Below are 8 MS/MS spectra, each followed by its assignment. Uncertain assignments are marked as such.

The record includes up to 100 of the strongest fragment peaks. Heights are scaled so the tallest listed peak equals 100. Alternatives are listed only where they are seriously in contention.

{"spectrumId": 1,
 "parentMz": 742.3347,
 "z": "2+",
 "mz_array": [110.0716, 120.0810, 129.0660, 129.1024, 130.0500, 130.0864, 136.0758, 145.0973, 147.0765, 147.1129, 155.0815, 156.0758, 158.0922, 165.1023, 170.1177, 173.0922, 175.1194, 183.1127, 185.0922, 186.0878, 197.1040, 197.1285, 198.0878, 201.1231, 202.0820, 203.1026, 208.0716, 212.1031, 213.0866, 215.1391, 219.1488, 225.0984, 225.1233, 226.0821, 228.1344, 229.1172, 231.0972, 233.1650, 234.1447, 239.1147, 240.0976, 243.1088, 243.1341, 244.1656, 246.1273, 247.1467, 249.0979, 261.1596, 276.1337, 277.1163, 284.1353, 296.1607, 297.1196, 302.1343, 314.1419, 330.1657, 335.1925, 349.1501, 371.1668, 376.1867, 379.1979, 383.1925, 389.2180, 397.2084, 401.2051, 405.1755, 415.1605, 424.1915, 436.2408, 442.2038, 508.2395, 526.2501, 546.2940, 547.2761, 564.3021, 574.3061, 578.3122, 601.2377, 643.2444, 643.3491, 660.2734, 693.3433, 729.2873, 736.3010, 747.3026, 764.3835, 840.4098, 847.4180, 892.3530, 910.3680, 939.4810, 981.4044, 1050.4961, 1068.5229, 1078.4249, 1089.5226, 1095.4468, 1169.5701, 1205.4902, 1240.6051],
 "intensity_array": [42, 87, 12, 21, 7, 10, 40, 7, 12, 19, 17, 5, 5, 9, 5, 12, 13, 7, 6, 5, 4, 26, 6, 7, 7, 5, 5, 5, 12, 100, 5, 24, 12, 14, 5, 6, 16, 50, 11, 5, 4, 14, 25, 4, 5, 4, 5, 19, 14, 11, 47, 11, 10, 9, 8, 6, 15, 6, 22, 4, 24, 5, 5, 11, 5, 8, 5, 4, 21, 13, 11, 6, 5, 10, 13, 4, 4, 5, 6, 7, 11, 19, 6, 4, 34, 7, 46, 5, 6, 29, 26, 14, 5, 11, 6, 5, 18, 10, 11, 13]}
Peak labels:
m/z 110.07: immonium H
m/z 120.08: immonium F
m/z 129.07: y1-H2O
m/z 130.05: y1-NH3
m/z 136.08: immonium Y
m/z 147.08: y1
m/z 233.17: a2
m/z 261.16: b2
m/z 284.14: y2
m/z 349.15: internal NAY
m/z 371.17: y3
m/z 389.22: b3
m/z 424.19: y4-H2O
m/z 442.20: y4
m/z 643.24: y5-NH3
m/z 660.27: y5
m/z 729.29: y6-H2O
m/z 747.30: y6
m/z 892.35: y7-H2O
m/z 910.37: y7
m/z 981.40: y8
m/z 1078.42: y9-NH3
m/z 1095.45: y9
m/z 1205.49: y10-H2O
Putative IDs:
#1 LFQNAYSW(+31.99)ASHQ	probable
Modifications: dioxidation on W8 | Precursor mass error: +1.4 ppm | Source protein: Phosphoribosylformylglycinamidine synthase (LOC118281765, A0A9R0E1J0) | Location: 1327-1338 | Organism: Spodoptera frugiperda | Observed mass: 1482.655 Da

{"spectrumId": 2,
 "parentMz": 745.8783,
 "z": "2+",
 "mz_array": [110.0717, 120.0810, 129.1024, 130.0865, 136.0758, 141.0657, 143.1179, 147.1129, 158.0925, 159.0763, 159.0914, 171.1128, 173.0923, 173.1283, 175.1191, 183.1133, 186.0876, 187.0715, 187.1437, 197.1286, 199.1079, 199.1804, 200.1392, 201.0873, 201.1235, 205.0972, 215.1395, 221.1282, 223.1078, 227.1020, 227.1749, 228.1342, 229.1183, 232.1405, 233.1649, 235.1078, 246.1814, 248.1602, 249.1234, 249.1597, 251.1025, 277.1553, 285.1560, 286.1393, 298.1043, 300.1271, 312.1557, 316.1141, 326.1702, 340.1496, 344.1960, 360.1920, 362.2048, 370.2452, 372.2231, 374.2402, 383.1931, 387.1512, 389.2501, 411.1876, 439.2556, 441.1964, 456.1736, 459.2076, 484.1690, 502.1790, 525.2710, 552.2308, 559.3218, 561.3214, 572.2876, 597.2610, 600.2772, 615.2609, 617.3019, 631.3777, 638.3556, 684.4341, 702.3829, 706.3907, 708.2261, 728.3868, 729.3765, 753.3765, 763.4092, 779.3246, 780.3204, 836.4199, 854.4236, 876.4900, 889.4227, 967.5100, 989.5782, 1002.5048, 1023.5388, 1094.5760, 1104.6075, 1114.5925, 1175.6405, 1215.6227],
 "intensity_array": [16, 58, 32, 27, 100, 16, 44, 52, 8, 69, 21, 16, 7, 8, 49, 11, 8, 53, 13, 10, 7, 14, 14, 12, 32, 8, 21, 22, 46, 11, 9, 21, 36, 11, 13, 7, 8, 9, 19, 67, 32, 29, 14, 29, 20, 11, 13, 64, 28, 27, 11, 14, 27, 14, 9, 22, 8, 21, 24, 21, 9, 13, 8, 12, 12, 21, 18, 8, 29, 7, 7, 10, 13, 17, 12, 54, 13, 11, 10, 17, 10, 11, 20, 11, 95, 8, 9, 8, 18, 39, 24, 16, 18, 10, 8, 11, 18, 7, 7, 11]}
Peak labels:
m/z 120.08: immonium F
m/z 129.10: y1-H2O
m/z 130.09: y1-NH3
m/z 147.11: y1
m/z 159.08: a2
m/z 187.07: b2
m/z 298.10: b3-H2O
m/z 316.11: b3
m/z 374.24: y3
m/z 387.15: b4
m/z 484.17: b5-H2O
m/z 502.18: b5
m/z 559.32: y5
m/z 615.26: b6
m/z 706.39: y6
m/z 763.41: y7
m/z 876.49: y8
m/z 989.58: y9
m/z 1104.61: y10
m/z 1175.64: y11
Putative IDs:
#1 N(+0.98)AEADLLGFGQNIK	confident
Modifications: deamidation on N1 | Precursor mass error: +0.5 ppm | Observed mass: 1489.742 Da

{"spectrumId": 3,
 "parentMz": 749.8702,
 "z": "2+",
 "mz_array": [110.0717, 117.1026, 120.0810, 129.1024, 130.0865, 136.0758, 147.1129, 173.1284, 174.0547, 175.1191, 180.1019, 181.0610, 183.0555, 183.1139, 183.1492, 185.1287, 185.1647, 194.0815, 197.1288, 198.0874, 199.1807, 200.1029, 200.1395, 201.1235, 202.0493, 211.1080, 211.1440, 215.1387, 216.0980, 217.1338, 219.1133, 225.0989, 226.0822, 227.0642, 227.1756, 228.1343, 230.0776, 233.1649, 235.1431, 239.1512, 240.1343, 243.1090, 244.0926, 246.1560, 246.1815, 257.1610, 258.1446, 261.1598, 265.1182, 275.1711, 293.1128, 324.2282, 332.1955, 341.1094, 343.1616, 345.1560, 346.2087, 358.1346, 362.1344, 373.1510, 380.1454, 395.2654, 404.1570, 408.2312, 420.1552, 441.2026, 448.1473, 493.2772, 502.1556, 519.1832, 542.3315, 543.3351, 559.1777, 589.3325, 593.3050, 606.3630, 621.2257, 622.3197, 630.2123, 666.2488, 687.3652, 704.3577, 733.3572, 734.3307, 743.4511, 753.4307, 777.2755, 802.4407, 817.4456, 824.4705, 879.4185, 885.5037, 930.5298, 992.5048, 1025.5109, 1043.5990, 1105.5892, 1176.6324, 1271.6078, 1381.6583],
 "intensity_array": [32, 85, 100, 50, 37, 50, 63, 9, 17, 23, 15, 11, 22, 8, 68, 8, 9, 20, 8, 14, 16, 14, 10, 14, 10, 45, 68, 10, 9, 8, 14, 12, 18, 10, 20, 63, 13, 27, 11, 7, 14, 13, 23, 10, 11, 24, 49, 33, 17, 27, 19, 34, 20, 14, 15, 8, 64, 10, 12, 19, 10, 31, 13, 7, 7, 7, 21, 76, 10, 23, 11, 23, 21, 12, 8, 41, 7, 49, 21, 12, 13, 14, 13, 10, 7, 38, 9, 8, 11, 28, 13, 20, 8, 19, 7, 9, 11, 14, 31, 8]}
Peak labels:
m/z 120.08: immonium F
m/z 129.10: y1-H2O
m/z 130.09: y1-NH3
m/z 147.11: y1
m/z 200.14: a2
m/z 211.11: b2-NH3
m/z 228.13: b2
m/z 257.16: y2-H2O
m/z 258.14: y2-NH3
m/z 275.17: y2
m/z 332.20: internal AFL
m/z 343.16: b3
m/z 346.21: y3
m/z 358.13: internal QDN
m/z 404.16: internal NW(+31.99)A
m/z 408.23: internal FLF
m/z 448.15: internal DNW(+31.99)
m/z 493.28: y4
m/z 519.18: internal DNW(+31.99)A
m/z 589.33: y5-NH3
m/z 606.36: y5
m/z 753.43: y6
m/z 824.47: y7
m/z 1025.51: y8-NH3
m/z 1271.61: y10
m/z 1381.66: y11-H2O
Putative IDs:
#1 VQDNW(+31.99)AFLFAQK	probable
Modifications: dioxidation on W5 | Precursor mass error: +0.4 ppm | Observed mass: 1497.726 Da

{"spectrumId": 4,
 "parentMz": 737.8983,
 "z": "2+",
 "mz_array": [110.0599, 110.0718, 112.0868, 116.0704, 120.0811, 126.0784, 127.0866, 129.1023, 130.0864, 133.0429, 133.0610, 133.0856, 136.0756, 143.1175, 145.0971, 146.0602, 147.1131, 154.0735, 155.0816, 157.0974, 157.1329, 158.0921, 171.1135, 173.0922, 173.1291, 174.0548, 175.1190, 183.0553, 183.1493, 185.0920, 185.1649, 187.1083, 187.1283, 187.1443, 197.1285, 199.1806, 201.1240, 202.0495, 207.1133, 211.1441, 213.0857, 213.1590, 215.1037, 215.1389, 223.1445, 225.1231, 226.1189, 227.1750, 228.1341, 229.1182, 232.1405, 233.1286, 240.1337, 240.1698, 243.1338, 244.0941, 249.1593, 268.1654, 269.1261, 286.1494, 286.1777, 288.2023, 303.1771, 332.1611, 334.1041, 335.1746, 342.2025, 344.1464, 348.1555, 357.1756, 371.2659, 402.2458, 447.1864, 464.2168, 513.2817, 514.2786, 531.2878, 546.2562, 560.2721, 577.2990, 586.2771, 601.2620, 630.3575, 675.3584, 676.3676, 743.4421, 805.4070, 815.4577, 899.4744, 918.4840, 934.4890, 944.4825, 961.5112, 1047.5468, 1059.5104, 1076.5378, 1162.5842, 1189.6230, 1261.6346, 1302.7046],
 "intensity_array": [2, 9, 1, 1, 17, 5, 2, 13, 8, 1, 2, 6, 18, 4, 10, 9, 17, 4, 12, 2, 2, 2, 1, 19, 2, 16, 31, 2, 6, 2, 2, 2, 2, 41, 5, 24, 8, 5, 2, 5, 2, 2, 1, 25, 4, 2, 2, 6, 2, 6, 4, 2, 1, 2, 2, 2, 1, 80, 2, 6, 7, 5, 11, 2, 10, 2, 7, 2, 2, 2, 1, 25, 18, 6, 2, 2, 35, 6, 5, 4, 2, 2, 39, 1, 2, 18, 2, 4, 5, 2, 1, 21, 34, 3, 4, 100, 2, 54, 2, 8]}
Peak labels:
m/z 112.09: immonium R-NH3
m/z 145.10: a2
m/z 155.08: b2-H2O
m/z 158.09: y1-NH3
m/z 173.09: b2
m/z 175.12: y1
m/z 185.16: internal LV-CO
m/z 187.14: internal TL-CO
m/z 197.13: internal TL-H2O
m/z 199.18: internal LI-CO
m/z 201.12: internal ID-CO
m/z 213.16: internal LV
m/z 215.14: internal TL
m/z 227.18: internal LI
m/z 228.13: internal VQ
m/z 229.12: internal ID
m/z 268.17: b3-H2O
m/z 286.15: y2-NH3
m/z 286.18: b3
m/z 303.18: y2
m/z 332.16: internal W(+31.99)L
m/z 334.10: internal DW(+31.99)
m/z 342.20: internal LID
m/z 357.18: internal EVQ
m/z 402.25: y3
m/z 447.19: internal IDW(+31.99)
m/z 513.28: y4-H2O
m/z 531.29: y4
m/z 546.26: internal DW(+31.99)LV
m/z 560.27: internal LIDW(+31.99)
m/z 630.36: y5
m/z 743.44: y6
m/z 944.48: y7-NH3
m/z 961.51: y7
m/z 1059.51: y8-NH3
m/z 1076.54: y8
m/z 1189.62: y9
m/z 1302.70: y10
Putative IDs:
#1 ATLIDW(+31.99)LVEVQR	probable
Modifications: dioxidation on W6 | Precursor mass error: -0.5 ppm | Observed mass: 1473.782 Da

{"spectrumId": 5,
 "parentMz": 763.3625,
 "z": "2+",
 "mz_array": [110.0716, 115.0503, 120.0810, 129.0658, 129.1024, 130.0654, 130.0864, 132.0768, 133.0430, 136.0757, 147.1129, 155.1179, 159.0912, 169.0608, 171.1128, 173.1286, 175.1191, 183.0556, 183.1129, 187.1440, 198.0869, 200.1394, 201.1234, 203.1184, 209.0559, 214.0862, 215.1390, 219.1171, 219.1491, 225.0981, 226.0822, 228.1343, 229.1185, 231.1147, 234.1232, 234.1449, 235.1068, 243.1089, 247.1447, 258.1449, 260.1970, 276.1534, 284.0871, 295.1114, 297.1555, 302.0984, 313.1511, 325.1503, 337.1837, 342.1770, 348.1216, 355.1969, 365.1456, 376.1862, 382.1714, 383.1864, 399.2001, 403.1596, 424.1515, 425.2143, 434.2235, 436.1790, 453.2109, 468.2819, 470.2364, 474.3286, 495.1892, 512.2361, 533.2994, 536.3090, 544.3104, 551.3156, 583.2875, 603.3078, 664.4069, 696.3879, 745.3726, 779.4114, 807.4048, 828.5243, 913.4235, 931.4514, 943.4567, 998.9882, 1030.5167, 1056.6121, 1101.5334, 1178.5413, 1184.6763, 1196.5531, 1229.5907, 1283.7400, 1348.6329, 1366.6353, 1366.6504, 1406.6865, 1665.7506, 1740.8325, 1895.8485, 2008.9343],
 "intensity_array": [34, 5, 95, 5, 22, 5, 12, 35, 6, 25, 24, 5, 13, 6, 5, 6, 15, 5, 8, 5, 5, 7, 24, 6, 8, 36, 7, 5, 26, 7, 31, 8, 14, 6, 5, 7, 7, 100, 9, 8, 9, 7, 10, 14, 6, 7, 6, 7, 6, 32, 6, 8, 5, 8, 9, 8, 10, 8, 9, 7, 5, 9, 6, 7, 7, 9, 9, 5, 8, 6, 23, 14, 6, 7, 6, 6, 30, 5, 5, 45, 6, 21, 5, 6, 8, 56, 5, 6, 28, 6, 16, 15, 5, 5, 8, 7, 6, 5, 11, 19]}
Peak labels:
m/z 120.08: immonium F
m/z 129.10: y1-H2O
m/z 130.09: y1-NH3
m/z 147.11: y1
m/z 159.09: immonium W
m/z 231.11: b2-CH4SO
m/z 234.14: y2
m/z 295.11: b2
m/z 424.15: b3
m/z 434.22: y4
m/z 495.19: b4
m/z 533.30: y5
m/z 745.37: y7
m/z 931.45: y8
m/z 1030.52: y9
Putative IDs:
#1 FM(+15.99)EAVWPDVAESK as its M+1 isotope	probable
Modifications: oxidation on M2 | Observed mass: 1524.710 Da (M+1 peak)

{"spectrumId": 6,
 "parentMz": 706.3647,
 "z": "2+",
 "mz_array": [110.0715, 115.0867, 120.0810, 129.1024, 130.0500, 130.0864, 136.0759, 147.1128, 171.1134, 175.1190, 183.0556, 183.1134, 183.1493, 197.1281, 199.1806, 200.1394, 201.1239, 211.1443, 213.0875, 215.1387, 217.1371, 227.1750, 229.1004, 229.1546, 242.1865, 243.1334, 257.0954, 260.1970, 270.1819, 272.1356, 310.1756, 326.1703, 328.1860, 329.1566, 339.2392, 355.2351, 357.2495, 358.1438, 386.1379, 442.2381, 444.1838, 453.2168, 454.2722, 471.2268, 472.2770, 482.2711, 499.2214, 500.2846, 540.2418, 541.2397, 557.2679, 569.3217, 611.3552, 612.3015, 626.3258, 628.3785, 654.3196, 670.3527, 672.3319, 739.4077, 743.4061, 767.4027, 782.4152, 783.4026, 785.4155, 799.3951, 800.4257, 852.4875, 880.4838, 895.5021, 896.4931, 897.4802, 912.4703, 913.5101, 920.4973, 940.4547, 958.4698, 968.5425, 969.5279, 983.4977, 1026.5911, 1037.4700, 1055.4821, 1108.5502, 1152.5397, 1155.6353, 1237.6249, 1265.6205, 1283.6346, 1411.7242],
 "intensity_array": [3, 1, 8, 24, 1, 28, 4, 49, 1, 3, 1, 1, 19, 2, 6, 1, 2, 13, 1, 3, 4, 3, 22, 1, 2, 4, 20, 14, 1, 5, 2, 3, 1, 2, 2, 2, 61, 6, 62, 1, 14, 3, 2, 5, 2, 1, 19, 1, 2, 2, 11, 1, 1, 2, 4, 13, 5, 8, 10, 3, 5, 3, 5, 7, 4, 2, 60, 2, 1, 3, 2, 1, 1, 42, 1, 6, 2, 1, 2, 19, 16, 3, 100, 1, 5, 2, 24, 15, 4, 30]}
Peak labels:
m/z 129.10: y1-H2O
m/z 130.09: y1-NH3
m/z 147.11: y1
m/z 171.11: internal LG
m/z 183.15: internal PL-CO
m/z 199.18: internal LL-CO
m/z 211.14: internal PL
m/z 213.09: internal DP
m/z 215.14: internal LE-CO
m/z 227.18: internal LL
m/z 229.10: a2
m/z 242.19: y2-H2O
m/z 243.13: internal LE
m/z 257.10: b2
m/z 260.20: y2
m/z 272.14: internal DR
m/z 326.17: internal DPL
m/z 329.16: internal GDR
m/z 339.24: y3-H2O
m/z 357.25: y3
m/z 358.14: a3
m/z 386.14: b3
m/z 442.24: internal LGDR
m/z 444.18: internal GDRD
m/z 471.23: a4
m/z 472.28: y4
m/z 482.27: internal RDPL
m/z 499.22: b4
m/z 569.32: y10-H2O(2+)
m/z 611.36: y5-NH3
m/z 612.30: b5
m/z 628.38: y5
m/z 743.41: y6
m/z 782.42: y7-H2O
m/z 783.40: y7-NH3
m/z 800.43: y7
m/z 895.50: y8-H2O
m/z 913.51: y8
m/z 940.45: b8
m/z 1026.59: y9
m/z 1037.47: b9-H2O
m/z 1055.48: b9
m/z 1152.54: b10
m/z 1155.64: y10
m/z 1237.62: a11
m/z 1265.62: b11
m/z 1411.72: p
Putative IDs:
#1 C(+39.99)LELLGDRDPLK	likely
Observed mass: 1410.715 Da

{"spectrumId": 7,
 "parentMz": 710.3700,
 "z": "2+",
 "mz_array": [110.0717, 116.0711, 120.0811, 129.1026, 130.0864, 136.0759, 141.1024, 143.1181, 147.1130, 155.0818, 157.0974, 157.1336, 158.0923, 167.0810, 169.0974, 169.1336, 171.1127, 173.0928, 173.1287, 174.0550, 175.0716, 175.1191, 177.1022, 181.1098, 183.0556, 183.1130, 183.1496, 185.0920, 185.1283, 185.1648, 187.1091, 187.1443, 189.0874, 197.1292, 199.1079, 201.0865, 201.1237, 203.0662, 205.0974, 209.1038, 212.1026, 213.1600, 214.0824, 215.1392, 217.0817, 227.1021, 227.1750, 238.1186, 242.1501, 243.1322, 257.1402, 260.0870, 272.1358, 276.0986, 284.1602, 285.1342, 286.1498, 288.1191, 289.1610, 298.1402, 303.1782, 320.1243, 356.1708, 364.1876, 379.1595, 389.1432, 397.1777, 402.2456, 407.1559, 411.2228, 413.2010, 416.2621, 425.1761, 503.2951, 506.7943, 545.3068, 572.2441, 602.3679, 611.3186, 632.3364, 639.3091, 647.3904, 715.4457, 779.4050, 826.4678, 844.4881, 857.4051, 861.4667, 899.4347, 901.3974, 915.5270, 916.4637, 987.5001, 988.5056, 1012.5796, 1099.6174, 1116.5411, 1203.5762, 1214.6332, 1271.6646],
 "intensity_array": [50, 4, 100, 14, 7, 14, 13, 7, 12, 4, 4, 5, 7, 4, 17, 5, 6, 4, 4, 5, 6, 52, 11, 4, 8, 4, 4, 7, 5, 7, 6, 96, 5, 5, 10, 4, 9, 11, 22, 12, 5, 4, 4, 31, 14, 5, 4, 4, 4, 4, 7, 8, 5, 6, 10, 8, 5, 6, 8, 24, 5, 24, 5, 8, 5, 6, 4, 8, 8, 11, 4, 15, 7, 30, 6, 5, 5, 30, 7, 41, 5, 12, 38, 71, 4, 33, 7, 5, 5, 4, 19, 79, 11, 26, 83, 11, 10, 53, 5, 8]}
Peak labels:
m/z 120.08: immonium F
m/z 158.09: y1-NH3
m/z 175.12: y1
m/z 177.10: a2
m/z 205.10: b2
m/z 260.09: internal GDS
m/z 272.14: y2-NH3
m/z 289.16: y2
m/z 298.14: internal PAE
m/z 320.12: b3
m/z 379.16: a4
m/z 389.14: b4-H2O
m/z 402.25: y3
m/z 407.16: b4
m/z 411.22: internal PAEL
m/z 503.30: y4
m/z 506.79: y9(2+)
m/z 602.37: y5
m/z 715.45: y6
m/z 844.49: y7
m/z 915.53: y8
m/z 1012.58: y9
m/z 1099.62: y10
m/z 1214.63: y11
m/z 1271.66: y12
Putative IDs:
#1 FGDSPAELVTLNR as its M+1 isotope	confident
Modifications: none | Observed mass: 1418.725 Da (M+1 peak)

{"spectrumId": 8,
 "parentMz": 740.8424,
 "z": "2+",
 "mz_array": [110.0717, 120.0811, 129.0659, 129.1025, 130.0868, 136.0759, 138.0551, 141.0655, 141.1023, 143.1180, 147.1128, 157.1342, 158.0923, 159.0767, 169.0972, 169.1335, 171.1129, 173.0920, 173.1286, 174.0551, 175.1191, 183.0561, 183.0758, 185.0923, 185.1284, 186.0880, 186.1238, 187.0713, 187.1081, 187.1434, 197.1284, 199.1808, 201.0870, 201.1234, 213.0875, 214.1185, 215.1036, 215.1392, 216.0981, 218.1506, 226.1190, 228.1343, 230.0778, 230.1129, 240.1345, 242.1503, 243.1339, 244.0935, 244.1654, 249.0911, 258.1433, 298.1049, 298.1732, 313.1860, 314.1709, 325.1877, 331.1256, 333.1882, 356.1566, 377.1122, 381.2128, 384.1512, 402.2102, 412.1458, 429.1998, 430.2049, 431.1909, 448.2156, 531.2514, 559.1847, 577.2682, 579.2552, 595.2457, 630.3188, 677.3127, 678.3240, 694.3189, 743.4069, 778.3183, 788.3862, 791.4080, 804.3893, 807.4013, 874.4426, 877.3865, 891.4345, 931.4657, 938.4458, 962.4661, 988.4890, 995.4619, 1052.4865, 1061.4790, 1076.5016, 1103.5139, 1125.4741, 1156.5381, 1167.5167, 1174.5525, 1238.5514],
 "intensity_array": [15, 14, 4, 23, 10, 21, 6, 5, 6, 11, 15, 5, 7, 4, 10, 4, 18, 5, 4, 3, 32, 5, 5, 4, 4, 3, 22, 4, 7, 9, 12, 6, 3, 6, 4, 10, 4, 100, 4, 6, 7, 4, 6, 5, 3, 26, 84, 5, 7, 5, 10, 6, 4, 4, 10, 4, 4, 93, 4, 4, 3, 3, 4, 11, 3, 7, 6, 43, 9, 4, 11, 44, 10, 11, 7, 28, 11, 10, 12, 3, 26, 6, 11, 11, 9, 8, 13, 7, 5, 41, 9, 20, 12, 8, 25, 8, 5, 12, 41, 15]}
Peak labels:
m/z 141.07: internal GT-H2O
m/z 158.09: y1-NH3
m/z 159.08: internal GT
m/z 173.09: internal EA-CO
m/z 175.12: y1
m/z 183.08: internal EA-H2O
m/z 187.07: internal AD
m/z 201.09: internal EA
m/z 215.14: a2
m/z 230.08: internal DGG
m/z 243.13: b2
m/z 244.09: internal ADG
m/z 314.17: b3
m/z 333.19: y3
m/z 377.11: internal DGGM(+15.99)
m/z 429.20: b4
m/z 430.20: y4-H2O
m/z 431.19: y4-NH3
m/z 448.22: y4
m/z 579.26: y5
m/z 678.32: y6
m/z 791.41: y7
m/z 874.44: y8-CH4SO
m/z 931.47: y9-CH4SO
m/z 938.45: y8
m/z 988.49: y10-CH4SO
m/z 995.46: y9
m/z 1052.49: y10
m/z 1103.51: y11-CH4SO
m/z 1167.52: y11
m/z 1174.55: y12-CH4SO
m/z 1238.55: y12
Putative IDs:
#1 LEADGGM(+15.99)LVMN(+0.98)GTR	confident
Modifications: oxidation on M7 and deamidation on N11 | Precursor mass error: +0.3 ppm | Source protein: Phosphorylated adapter RNA export protein (LOC118266019, A0A2H1VB50) | Location: 246-259 | Organism: Spodoptera frugiperda | Observed mass: 1479.670 Da

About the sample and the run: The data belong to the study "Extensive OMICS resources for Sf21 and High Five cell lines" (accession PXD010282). The study's record names Spodoptera frugiperda and Trichoplusia ni. Protein cleavage by trypsin. Note that fragments of known charge are reported as if singly charged.